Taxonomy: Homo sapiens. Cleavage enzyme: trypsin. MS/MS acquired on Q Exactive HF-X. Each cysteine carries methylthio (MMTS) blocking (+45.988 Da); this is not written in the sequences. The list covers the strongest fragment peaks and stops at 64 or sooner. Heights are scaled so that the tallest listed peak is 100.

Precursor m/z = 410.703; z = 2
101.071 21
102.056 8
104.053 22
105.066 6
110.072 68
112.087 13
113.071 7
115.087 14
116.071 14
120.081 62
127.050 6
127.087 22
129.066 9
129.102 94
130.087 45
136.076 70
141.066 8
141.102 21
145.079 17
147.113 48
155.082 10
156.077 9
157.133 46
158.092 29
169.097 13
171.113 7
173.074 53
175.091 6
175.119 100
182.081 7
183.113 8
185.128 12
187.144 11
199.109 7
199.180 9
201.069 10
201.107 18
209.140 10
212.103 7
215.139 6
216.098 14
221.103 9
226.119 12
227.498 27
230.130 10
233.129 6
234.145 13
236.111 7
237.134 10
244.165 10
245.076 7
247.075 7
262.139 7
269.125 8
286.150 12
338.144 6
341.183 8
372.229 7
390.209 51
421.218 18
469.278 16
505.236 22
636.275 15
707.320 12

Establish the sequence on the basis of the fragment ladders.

The precursor appears at m/z 410.703 with charge 2+; its neutral mass is 819.391 Da.

From a start of water plus a proton (19.018), the y ions read from the C-terminal end:
y1 175.119: +156.101 = R
y3 390.209: +215.090 = possibly N + T, or Q + S
y4 505.236: +115.027 = D
y5 636.275: +131.039 = M
y6 707.320: +71.045 = A
The whole peptide (MH+) lies 113.08 above the last y ion, matching L/I

Putting the steps together: LAMD[gap 215.090]R. This is not a full sequence. Leu and Ile weigh the same, so both are written L.

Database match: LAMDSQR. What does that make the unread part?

SQ accounts for the 215.090 gap (calc. 215.091).
Peptide mass: 819.391 Da (calculated).

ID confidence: 98%
Annotated peaks:
mz,ion
101.071,immonium Q
104.053,immonium M
112.087,immonium R-NH3
157.133,a2+
158.092,y1-NH3+
175.119,y1+
185.128,b2+
286.150,y2-NH3+
390.209,y3+
505.236,y4+
636.275,y5+
707.320,y6+